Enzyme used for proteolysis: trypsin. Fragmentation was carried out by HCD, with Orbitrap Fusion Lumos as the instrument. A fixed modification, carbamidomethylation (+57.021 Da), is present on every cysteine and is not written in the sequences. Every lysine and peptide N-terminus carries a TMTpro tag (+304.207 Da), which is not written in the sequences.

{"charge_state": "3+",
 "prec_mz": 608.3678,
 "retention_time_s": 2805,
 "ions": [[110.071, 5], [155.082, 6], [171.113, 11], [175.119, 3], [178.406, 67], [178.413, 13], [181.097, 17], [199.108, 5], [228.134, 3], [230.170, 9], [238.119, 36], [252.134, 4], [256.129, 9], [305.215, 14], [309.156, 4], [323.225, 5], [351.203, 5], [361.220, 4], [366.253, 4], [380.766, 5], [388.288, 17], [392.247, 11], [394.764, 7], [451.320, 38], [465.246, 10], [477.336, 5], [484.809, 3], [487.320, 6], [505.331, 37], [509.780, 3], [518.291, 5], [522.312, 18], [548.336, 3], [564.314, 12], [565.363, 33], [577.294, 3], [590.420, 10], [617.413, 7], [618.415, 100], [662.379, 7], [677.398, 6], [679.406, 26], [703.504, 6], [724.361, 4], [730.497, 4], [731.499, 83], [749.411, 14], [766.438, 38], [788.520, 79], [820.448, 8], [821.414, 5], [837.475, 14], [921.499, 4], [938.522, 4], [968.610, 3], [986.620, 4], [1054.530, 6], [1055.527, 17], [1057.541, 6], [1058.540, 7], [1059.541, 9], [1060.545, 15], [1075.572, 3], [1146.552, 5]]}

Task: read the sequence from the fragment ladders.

Taking the precursor at m/z 608.3678 with its charge of 3+, we get a neutral mass of 1822.082 Da.

y series read C-terminus first; origin at water plus a proton (19.018):
y1 451.320: +432.302 = K(+304.21)
y2 565.363: +114.043 = N
y3 679.406: +114.043 = N
y4 766.438: +87.032 = S
y5 837.475: +71.037 = A
y6 938.522: +101.047 = T
The whole peptide (MH+) lies 884.57 above the last y ion, matching unidentified residues

Stepping through the b ions from the N-terminus, beginning from a proton (1.007):
b1 392.247: +391.240 = S with the terminal +304.21
b2 505.331: +113.084 = L/I
b3 618.415: +113.084 = L/I
b4 731.499: +113.084 = L/I
b5 788.520: +57.021 = G
b7 986.620: +198.100 = perhaps P + T (order unknown)

The complement of y 938.522 lies 97.05 from b 788.520: P

The peptide that matches is SLLLGPTASNNK, with a calculated mass of 1822.081 Da. These steps cannot tell L from I.

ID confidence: confident
Assignments: 155.082 internal GP; 171.113 internal LG; 181.097 internal PT-H2O; 199.108 internal PT; 238.119 internal GPT-H2O; 256.129 internal GPT; 305.215 intact tag; 392.247 b1; 451.320 y1; 477.336 a2; 487.320 b2-H2O; 505.331 b2; 509.780 y7-NH3^2; 518.291 y7^2; 548.336 y2-NH3; 565.363 y2; 590.420 a3; 618.415 b3; 662.379 y3-NH3; 679.406 y3; 703.504 a4; 731.499 b4; 749.411 y4-NH3; 766.438 y4; 788.520 b5; 820.448 y5-NH3; 837.475 y5; 921.499 y6-NH3; 938.522 y6; 968.610 b7-H2O; 986.620 b7; 1075.572 y8-NH3